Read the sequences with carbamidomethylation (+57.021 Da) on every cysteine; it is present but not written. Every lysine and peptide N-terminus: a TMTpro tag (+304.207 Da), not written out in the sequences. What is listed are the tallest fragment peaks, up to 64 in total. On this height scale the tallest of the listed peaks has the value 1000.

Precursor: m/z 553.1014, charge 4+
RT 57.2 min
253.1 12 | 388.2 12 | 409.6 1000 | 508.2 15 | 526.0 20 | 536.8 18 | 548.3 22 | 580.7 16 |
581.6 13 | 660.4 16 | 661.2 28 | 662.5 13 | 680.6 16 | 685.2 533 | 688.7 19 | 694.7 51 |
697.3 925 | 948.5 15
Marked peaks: {"y2": 548.3, "y4(2+)": 409.6, "b4(2+)": 526.0, "b7(2+)": 697.3}
Proposed sequence: LKAELNDIRPK
Certainty: 0.90
Formula: C81[13C]21H176N20[15N]6O26; Calculated mass: 2208.3776 Da; Share of listed intensity explained: 72%; Bonds covered: 3 of 10; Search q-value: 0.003; Species: Homo sapiens; Order taken from the database: L1-E4, L5-D7, I8-R9, P10-K11

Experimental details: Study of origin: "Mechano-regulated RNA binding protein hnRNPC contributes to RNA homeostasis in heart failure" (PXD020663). Taxonomy: Homo sapiens. The digesting enzyme was trypsin. MS2 spectra: CID, acquired on Orbitrap Fusion Lumos. The fragment scans are low resolution (about ±0.5 m/z).